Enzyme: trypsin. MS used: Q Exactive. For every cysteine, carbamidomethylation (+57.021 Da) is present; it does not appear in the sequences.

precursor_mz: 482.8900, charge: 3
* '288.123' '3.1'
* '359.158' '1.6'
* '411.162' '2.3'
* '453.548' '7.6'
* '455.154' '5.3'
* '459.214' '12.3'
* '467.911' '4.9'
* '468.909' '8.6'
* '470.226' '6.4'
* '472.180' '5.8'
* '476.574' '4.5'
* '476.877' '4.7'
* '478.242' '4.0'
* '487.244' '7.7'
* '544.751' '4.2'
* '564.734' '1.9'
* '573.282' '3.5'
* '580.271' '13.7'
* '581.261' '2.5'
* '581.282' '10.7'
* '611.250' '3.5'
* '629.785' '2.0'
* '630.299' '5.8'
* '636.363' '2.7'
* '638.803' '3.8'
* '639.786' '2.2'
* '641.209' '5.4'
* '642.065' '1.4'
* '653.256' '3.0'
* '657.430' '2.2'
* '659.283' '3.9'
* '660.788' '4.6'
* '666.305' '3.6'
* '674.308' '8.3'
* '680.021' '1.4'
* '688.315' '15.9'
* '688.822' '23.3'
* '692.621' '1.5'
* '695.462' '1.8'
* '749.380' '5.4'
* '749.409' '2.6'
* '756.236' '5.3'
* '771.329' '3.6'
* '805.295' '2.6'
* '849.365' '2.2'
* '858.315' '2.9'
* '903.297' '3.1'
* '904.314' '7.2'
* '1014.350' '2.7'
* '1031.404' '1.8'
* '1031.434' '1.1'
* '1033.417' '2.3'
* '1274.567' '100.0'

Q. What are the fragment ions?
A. y6 749.380, y8++ 487.244, y9++ 544.751, y10++ 580.271, y11 1274.567, y12++ 688.315, y12+++ 459.214, b3 288.123, b4 359.158, y8-H2O++ 478.242, parent-H2O+++ 476.877, int. ADSH 411.162, int. DSHD 455.154, y12++ isotope 688.822

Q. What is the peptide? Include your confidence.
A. ATDADSHDDFKPK - 99%